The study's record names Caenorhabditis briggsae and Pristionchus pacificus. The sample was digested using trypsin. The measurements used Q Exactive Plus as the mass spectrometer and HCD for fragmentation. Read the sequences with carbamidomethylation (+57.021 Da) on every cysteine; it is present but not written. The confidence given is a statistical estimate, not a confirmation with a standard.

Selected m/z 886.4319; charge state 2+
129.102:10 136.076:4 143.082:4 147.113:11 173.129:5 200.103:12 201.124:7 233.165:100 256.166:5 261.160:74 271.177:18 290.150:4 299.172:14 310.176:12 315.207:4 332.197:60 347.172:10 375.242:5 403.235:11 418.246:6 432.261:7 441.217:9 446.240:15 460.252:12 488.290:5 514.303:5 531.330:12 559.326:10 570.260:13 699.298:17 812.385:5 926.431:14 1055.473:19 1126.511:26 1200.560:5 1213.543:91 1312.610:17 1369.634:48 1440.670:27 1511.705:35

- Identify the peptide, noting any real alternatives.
  FIAAGVSAENIEEMYK
Match confidence: high, 99%

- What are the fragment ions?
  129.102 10 y1-H2O
136.076 4 imm. Y
143.082 4 AA internal
147.113 11 y1
173.129 5 n/a
200.103 12 AAG internal
201.124 7 n/a
233.165 100 a2
256.166 5 IAA internal
261.160 74 b2
271.177 18 n/a
290.150 4 n/a
299.172 14 AAGV internal
310.176 12 y2
315.207 4 n/a
332.197 60 b3
347.172 10 n/a
375.242 5 a4
403.235 11 b4
418.246 6 n/a
432.261 7 a5
441.217 9 y3
446.240 15 n/a
460.252 12 b5
488.290 5 n/a
514.303 5 n/a
531.330 12 a6
559.326 10 b6
570.260 13 y4
699.298 17 y5
812.385 5 y6
926.431 14 y7
1055.473 19 y8
1126.511 26 y9
1200.560 5 n/a
1213.543 91 y10
1312.610 17 y11
1369.634 48 y12
1440.670 27 y13
1511.705 35 y14

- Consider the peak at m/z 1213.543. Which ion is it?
  Ion y10 is the peak at m/z 1213.543: the last 10 residues (SAENIEEMYK), charge 1+.

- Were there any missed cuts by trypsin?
  No site was missed.

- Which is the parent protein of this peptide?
  Large ribosomal subunit protein uL18 (WBGene00112017, A0A454XMG8, Pristionchus pacificus), residues 225 to 240.